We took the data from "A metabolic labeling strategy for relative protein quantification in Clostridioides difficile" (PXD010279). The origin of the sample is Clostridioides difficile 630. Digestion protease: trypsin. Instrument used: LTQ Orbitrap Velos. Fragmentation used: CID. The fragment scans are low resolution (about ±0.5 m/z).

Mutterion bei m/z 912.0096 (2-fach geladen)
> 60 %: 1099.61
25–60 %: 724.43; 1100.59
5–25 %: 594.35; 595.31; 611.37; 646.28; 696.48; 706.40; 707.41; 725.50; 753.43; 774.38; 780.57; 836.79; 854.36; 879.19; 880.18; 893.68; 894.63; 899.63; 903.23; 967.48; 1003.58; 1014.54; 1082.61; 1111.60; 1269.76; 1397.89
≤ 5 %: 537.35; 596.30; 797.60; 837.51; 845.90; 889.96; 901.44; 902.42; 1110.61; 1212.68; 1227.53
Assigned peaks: 646.28 = y6, 774.38 = y7 +K, 1099.61 = y10 +PVE, 1212.68 = y11 +I, 1269.76 = y12 +G, 1397.89 = y14 +GA, 611.37 = b7, 724.43 = b8 +I, 1082.61 = y10-NH3, 537.35 = b6-NH3, 594.35 = b7-NH3, 706.40 = b8-H2O, 696.48 = a8, 725.50 = b8 13C, 1100.59 = y10 13C
Match: QIALGAGIPVEKPAMTIN
Assignment confidence: 90%
Alternative assignments: nothing close
PTMs: none | Chemical formula: C81H139N21O24S | Calculated monoisotopic mass: 1822.0023 Da | Error: +1.3 ppm | Intensity explained: 59% | Cleavages seen: 6 of 17 | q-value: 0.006 | Protein match: Acetyl-CoA acetyltransferase (thlA, Q18AR0) | Residues: 68-85 | Protein's organism: Clostridioides difficile | Order taken from the database: Q1-L4, G5-A6, P9-E11, P13-N18